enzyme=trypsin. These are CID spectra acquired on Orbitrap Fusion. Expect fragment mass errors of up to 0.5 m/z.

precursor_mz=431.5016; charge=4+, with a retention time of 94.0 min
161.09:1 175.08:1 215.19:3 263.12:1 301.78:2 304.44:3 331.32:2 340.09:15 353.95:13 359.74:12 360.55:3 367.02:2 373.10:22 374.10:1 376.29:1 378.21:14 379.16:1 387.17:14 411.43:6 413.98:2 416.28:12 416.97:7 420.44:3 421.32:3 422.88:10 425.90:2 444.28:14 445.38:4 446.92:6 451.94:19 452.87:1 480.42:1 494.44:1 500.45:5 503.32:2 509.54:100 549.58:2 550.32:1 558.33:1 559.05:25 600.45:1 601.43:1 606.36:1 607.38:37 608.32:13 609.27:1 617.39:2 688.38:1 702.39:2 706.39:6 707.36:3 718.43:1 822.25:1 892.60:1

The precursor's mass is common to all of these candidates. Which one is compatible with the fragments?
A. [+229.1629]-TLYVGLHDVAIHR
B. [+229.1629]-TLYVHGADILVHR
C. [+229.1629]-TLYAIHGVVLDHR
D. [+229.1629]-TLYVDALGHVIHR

[+229.1629]-TLYVDALGHVIHR (D). Count of matched b and y ions: 10 for A, 13 for B, 7 for C and 17 for D.

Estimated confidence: 99%
Labelled peaks:
301.78  y8 3+
340.09  y9 3+
353.95  b4 2+
359.74  y6 2+
373.10  y10 3+
416.28  y7 2+ or a2
444.28  b2
445.38  b2 isotope
446.92  b6 2+
451.94  y8 2+
500.45  y9-H2O 2+
509.54  y9 2+
559.05  y10 2+
607.38  b3
608.32  b3 isotope